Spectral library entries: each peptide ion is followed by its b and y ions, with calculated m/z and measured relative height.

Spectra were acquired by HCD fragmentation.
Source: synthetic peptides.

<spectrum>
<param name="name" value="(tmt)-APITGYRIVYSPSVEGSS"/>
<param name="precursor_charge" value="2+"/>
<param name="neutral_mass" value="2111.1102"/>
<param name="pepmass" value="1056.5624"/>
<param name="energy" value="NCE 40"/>
<data>
<p MZ="106.050" rel_int="30" label="y_1"/>
<p MZ="193.082" rel_int="70" label="y_2"/>
<p MZ="301.207" rel_int="1000" label="b_1"/>
<p MZ="379.146" rel_int="20" label="y_4"/>
<p MZ="398.260" rel_int="100" label="b_2"/>
<p MZ="511.344" rel_int="180" label="b_3"/>
<p MZ="600.869" rel_int="30" label="b_9++"/>
<p MZ="612.392" rel_int="110" label="b_4"/>
<p MZ="662.299" rel_int="50" label="y_7"/>
<p MZ="669.413" rel_int="110" label="b_5"/>
<p MZ="682.400" rel_int="40" label="b_10++"/>
<p MZ="725.916" rel_int="30" label="b_11++"/>
<p MZ="749.331" rel_int="10" label="y_8"/>
<p MZ="774.443" rel_int="20" label="b_12++"/>
<p MZ="817.959" rel_int="90" label="b_13++"/>
<p MZ="832.477" rel_int="50" label="b_6"/>
<p MZ="867.493" rel_int="20" label="b_14++"/>
<p MZ="932.014" rel_int="30" label="b_15++"/>
<p MZ="988.578" rel_int="20" label="b_7"/>
<p MZ="1500.733" rel_int="10" label="y_14"/>
<p MZ="1811.917" rel_int="20" label="y_17"/>
</data>
</spectrum>

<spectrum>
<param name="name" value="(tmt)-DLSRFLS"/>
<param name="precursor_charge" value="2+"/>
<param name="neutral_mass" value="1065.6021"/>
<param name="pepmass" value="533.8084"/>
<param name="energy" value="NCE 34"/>
<data>
<p MZ="106.050" rel_int="60" label="y_1"/>
<p MZ="219.134" rel_int="120" label="y_2"/>
<p MZ="345.197" rel_int="380" label="b_1"/>
<p MZ="351.211" rel_int="1000" label="b_4++"/>
<p MZ="424.745" rel_int="480" label="b_5++"/>
<p MZ="458.281" rel_int="210" label="b_2"/>
<p MZ="481.287" rel_int="810" label="b_6++"/>
<p MZ="522.303" rel_int="40" label="y_4"/>
<p MZ="545.313" rel_int="170" label="b_3"/>
<p MZ="609.336" rel_int="70" label="y_5"/>
<p MZ="722.420" rel_int="550" label="y_6"/>
<p MZ="848.483" rel_int="30" label="b_5"/>
</data>
</spectrum>

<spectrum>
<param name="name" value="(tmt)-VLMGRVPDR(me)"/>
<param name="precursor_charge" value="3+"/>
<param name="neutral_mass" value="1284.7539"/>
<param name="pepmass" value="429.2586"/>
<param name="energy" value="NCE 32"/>
<data>
<p MZ="189.135" rel_int="1000" label="y_1"/>
<p MZ="201.111" rel_int="110" label="y_3++"/>
<p MZ="250.645" rel_int="20" label="y_4++"/>
<p MZ="304.162" rel_int="100" label="y_2"/>
<p MZ="328.696" rel_int="30" label="y_5++"/>
<p MZ="329.239" rel_int="200" label="b_1"/>
<p MZ="357.206" rel_int="40" label="y_6++"/>
<p MZ="393.747" rel_int="510" label="b_5++"/>
<p MZ="401.214" rel_int="770" label="y_3"/>
<p MZ="422.727" rel_int="40" label="y_7++"/>
<p MZ="442.323" rel_int="500" label="b_2"/>
<p MZ="443.281" rel_int="60" label="b_6++"/>
<p MZ="479.269" rel_int="190" label="y_8++"/>
<p MZ="491.807" rel_int="10" label="b_7++"/>
<p MZ="500.283" rel_int="280" label="y_4"/>
<p MZ="549.321" rel_int="780" label="b_8++"/>
<p MZ="573.363" rel_int="170" label="b_3"/>
<p MZ="630.385" rel_int="80" label="b_4"/>
</data>
</spectrum>

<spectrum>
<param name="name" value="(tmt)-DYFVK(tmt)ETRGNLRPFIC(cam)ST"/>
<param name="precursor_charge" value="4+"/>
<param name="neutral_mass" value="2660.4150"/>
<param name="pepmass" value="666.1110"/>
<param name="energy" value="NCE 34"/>
<data>
<p MZ="120.066" rel_int="378" label="y_1"/>
<p MZ="207.098" rel_int="257" label="y_2"/>
<p MZ="345.197" rel_int="500" label="b_1"/>
<p MZ="367.128" rel_int="149" label="y_3"/>
<p MZ="499.954" rel_int="122" label="b_8+++"/>
<p MZ="508.260" rel_int="230" label="b_2"/>
<p MZ="556.331" rel_int="338" label="b_5++"/>
<p MZ="556.975" rel_int="122" label="b_10+++"/>
<p MZ="594.670" rel_int="81" label="b_11+++"/>
<p MZ="620.853" rel_int="1000" label="b_6++"/>
<p MZ="636.682" rel_int="14" label="y_14+++"/>
<p MZ="646.704" rel_int="68" label="b_12+++"/>
<p MZ="655.329" rel_int="324" label="b_3"/>
<p MZ="660.846" rel_int="203" label="y_11++"/>
<p MZ="671.376" rel_int="81" label="b_7++"/>
<p MZ="679.055" rel_int="14" label="b_13+++"/>
<p MZ="711.370" rel_int="743" label="y_12++"/>
<p MZ="728.077" rel_int="54" label="b_14+++"/>
<p MZ="749.427" rel_int="27" label="b_8++"/>
<p MZ="754.397" rel_int="108" label="b_4"/>
<p MZ="765.772" rel_int="54" label="b_15+++"/>
<p MZ="773.082" rel_int="189" label="y_17+++"/>
<p MZ="819.116" rel_int="27" label="b_16+++"/>
<p MZ="891.501" rel_int="27" label="b_11++"/>
<p MZ="954.520" rel_int="41" label="y_14++"/>
<p MZ="1164.583" rel_int="68" label="y_10"/>
</data>
</spectrum>

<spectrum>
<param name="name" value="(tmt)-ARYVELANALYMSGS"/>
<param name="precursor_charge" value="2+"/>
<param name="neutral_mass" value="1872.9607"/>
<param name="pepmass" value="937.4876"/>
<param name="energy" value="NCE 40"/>
<data>
<p MZ="106.050" rel_int="20" label="y_1"/>
<p MZ="163.071" rel_int="20" label="y_2"/>
<p MZ="250.103" rel_int="30" label="y_3"/>
<p MZ="301.207" rel_int="50" label="b_1"/>
<p MZ="457.308" rel_int="30" label="b_2"/>
<p MZ="516.806" rel_int="200" label="b_7++"/>
<p MZ="573.827" rel_int="1000" label="b_8++"/>
<p MZ="609.346" rel_int="490" label="b_9++"/>
<p MZ="665.888" rel_int="80" label="b_10++"/>
<p MZ="719.440" rel_int="10" label="b_4"/>
<p MZ="747.419" rel_int="10" label="b_11++"/>
<p MZ="848.483" rel_int="80" label="b_5"/>
<p MZ="961.567" rel_int="30" label="b_6"/>
<p MZ="1032.604" rel_int="70" label="b_7"/>
<p MZ="1146.647" rel_int="100" label="b_8"/>
<p MZ="1217.684" rel_int="100" label="b_9"/>
<p MZ="1330.768" rel_int="40" label="b_10"/>
</data>
</spectrum>

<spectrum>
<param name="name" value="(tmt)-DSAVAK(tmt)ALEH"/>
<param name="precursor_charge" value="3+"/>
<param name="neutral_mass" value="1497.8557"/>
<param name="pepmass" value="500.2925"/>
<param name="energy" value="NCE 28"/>
<data>
<p MZ="156.077" rel_int="300" label="y_1"/>
<p MZ="285.119" rel_int="50" label="y_2"/>
<p MZ="398.203" rel_int="10" label="y_3"/>
<p MZ="449.271" rel_int="20" label="y_6++"/>
<p MZ="469.241" rel_int="20" label="y_4"/>
<p MZ="503.266" rel_int="40" label="b_3"/>
<p MZ="515.818" rel_int="150" label="b_6++"/>
<p MZ="551.337" rel_int="270" label="b_7++"/>
<p MZ="602.335" rel_int="40" label="b_4"/>
<p MZ="607.879" rel_int="380" label="b_8++"/>
<p MZ="672.400" rel_int="1000" label="b_9++"/>
</data>
</spectrum>

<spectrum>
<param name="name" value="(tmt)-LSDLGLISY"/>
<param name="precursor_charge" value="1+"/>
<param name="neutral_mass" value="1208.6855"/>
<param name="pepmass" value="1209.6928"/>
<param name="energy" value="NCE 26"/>
<data>
<p MZ="343.254" rel_int="80" label="b_1"/>
<p MZ="430.286" rel_int="50" label="b_2"/>
<p MZ="545.313" rel_int="380" label="b_3"/>
<p MZ="658.397" rel_int="220" label="b_4"/>
<p MZ="715.419" rel_int="220" label="b_5"/>
<p MZ="828.503" rel_int="710" label="b_6"/>
<p MZ="941.587" rel_int="1000" label="b_7"/>
<p MZ="1028.619" rel_int="340" label="b_8"/>
</data>
</spectrum>

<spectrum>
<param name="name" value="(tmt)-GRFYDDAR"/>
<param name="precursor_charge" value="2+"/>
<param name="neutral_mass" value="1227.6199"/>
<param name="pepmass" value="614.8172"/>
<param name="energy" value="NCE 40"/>
<data>
<p MZ="175.119" rel_int="250" label="y_1"/>
<p MZ="246.156" rel_int="1000" label="y_2"/>
<p MZ="287.192" rel_int="20" label="b_1"/>
<p MZ="361.183" rel_int="130" label="y_3"/>
<p MZ="434.729" rel_int="60" label="b_5++"/>
<p MZ="443.293" rel_int="40" label="b_2"/>
<p MZ="492.243" rel_int="100" label="b_6++"/>
<p MZ="527.761" rel_int="10" label="b_7++"/>
<p MZ="639.273" rel_int="10" label="y_5"/>
<p MZ="753.424" rel_int="20" label="b_4"/>
<p MZ="786.342" rel_int="30" label="y_6"/>
<p MZ="868.451" rel_int="180" label="b_5"/>
<p MZ="983.478" rel_int="250" label="b_6"/>
</data>
</spectrum>